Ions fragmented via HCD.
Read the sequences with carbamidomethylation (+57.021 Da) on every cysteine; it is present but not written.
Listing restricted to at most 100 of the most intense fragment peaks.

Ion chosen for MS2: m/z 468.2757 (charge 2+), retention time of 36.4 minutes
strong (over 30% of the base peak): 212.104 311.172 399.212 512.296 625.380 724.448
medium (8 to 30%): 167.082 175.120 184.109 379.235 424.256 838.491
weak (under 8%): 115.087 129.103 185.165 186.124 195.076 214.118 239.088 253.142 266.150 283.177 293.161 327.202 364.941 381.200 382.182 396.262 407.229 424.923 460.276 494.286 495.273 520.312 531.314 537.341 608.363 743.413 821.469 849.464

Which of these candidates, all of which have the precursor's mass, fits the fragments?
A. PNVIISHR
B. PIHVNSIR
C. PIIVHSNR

Option A.

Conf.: very strong, 99%
Ion assignments: 175.120 (y1) | 399.212 (y3) | 512.296 (y4) | 625.380 (y5) | 724.448 (y6) | 838.491 (y7) | 212.104 (b2) | 311.172 (b3) | 424.256 (b4) | 537.341 (b5) | 381.200 (y3-H2O) | 382.182 (y3-NH3) | 494.286 (y4-H2O) | 495.273 (y4-NH3) | 821.469 (y7-NH3) | 195.076 (b2-NH3) | 293.161 (b3-H2O) | 407.229 (b4-NH3) | 520.312 (b5-NH3) | 184.109 (a2) | 283.177 (a3) | 396.262 (a4) | 186.124 (internal-NV-CO) | 214.118 (internal-NV) | 327.202 (internal-NVI)